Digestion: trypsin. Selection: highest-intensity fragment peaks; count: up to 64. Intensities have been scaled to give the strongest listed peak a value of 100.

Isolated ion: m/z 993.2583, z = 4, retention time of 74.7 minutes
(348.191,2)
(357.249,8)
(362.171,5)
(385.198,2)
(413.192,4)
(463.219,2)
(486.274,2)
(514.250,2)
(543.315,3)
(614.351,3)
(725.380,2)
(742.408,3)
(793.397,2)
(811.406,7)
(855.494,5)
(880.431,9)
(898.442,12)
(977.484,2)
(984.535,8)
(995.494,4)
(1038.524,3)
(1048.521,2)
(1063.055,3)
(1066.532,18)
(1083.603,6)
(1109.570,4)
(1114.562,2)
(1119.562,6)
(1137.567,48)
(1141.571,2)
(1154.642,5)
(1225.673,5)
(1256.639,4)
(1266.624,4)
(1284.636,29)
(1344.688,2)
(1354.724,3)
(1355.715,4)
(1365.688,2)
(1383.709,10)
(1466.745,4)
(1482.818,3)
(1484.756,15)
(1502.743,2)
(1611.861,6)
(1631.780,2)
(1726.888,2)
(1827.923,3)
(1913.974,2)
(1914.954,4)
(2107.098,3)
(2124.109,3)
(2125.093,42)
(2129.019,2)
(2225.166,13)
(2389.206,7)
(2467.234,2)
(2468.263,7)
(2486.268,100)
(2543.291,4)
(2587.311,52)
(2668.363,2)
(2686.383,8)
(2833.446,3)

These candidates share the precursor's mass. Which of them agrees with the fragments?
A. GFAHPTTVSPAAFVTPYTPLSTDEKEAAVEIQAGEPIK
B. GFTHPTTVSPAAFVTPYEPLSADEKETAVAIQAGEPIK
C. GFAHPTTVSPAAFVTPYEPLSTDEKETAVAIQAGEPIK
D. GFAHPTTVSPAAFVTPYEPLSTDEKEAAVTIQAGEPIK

The answer is A.

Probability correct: 98%
Fragment assignments: 348.19 [internal FVT], 357.25 [y3], 362.17 [internal TPY], 385.20 [a4], 413.19 [b4], 463.22 [internal TPYT], 486.27 [internal PAAFV], 514.25 [internal PLSTD], 543.32 [y5], 614.35 [y6], 725.38 [y7-NH3], 742.41 [y7], 793.40 [b8-H2O], 811.41 [b8], 855.49 [y8], 880.43 [b9-H2O], 898.44 [b9], 977.48 [b10-H2O], 984.54 [y9], 995.49 [b10], 1048.52 [b11-H2O], 1063.06 [y20^2], 1066.53 [b11], 1083.60 [y10], 1109.57 [a12], 1119.56 [b32^3], 1137.57 [b12], 1154.64 [y11], 1225.67 [y12], 1256.64 [a13], 1266.62 [b13-H2O], 1284.64 [b13], 1354.72 [y13], 1355.72 [a14], 1365.69 [b14-H2O], 1383.71 [b14], 1466.75 [b15-H2O], 1482.82 [y14], 1484.76 [b15], 1611.86 [y15], 1726.89 [y16], 1827.92 [y17], 1914.95 [y18], 2107.10 [y20-H2O], 2125.09 [y20], 2389.21 [y22], 2468.26 [y23-H2O], 2486.27 [y23], 2587.31 [y24], 2668.36 [y25-H2O], 2686.38 [y25], 2833.45 [y26]